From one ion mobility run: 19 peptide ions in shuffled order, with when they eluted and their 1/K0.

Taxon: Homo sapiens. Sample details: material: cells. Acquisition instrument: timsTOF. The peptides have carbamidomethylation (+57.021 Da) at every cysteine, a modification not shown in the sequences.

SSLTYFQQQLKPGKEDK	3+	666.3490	32.6	0.890
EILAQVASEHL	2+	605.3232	52.0	0.936
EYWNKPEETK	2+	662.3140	13.4	0.956
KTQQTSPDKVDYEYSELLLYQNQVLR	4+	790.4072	62.7	1.037
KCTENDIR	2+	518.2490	6.7	0.862
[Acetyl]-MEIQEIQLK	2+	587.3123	50.7	0.947
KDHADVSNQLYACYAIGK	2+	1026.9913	33.7	1.178
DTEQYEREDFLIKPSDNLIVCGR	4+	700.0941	57.1	0.941
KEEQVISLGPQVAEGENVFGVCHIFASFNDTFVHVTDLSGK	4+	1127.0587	84.9	1.107
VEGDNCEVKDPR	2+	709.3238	7.6	0.996
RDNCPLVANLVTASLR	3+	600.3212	62.0	0.931
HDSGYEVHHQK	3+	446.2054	1.5	0.770
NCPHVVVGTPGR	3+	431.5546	13.9	0.787
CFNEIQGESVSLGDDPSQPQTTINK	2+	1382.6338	46.7	1.308
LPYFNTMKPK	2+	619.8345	35.0	0.987
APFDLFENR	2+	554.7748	57.7	0.887
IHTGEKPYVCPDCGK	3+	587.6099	9.9	0.846
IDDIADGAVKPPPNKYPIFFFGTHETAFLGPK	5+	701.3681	72.0	1.027
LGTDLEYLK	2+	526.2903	42.2	0.883